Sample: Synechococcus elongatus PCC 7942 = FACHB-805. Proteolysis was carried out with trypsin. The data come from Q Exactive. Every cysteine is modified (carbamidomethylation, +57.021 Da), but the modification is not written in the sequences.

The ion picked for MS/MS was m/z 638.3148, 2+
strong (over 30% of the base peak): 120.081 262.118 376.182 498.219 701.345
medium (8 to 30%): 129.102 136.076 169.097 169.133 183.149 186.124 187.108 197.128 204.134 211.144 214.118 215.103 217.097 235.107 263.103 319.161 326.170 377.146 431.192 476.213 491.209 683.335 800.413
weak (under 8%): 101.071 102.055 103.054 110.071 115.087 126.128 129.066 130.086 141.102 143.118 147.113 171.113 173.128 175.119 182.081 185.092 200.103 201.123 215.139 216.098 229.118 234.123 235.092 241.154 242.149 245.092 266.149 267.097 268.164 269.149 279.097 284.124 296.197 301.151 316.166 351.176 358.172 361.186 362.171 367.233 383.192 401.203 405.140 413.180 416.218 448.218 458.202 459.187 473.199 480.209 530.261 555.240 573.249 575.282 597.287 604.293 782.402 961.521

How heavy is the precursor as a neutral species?
Using (m/z − 1.00728) × 2, the mass is 1274.615 Da.

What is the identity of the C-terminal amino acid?
Lysine, K.

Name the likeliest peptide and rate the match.
VDFNVPLDGN[+0.9840]GK (prob. 99%)

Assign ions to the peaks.
147.11 y1, 204.13 y2, 319.16 y3, 376.18 y4, 491.21 y5, 604.29 y6, 701.35 y7, 351.18 y7^2, 800.41 y8, 215.10 b2, 362.17 b3, 476.21 b4, 575.28 b5, 129.10 y1-H2O, 130.09 y1-NH3, 186.12 y2-H2O, 301.15 y3-H2O, 358.17 y4-H2O, 473.20 y5-H2O, 683.34 y7-H2O, 782.40 y8-H2O, 458.20 b4-H2O, 459.19 b4-NH3, 187.11 a2, 448.22 a4, 169.13 int. VP-CO, 183.15 int. PL-CO, 197.13 int. VP, 201.12 int. LD-CO, 211.14 int. PL, 214.12 int. NV, 229.12 int. LD, 234.12 int. FN-CO, 235.11 int. DF-CO, 262.12 int. FN, 263.10 int. DF, 326.17 int. PLD, 361.19 int. FNV, 377.15 int. DFN, 383.19 int. PLDG, 498.22 int. PLDGN[+0.9840], 555.24 int. PLDGN[+0.9840]G, 120.08 immonium F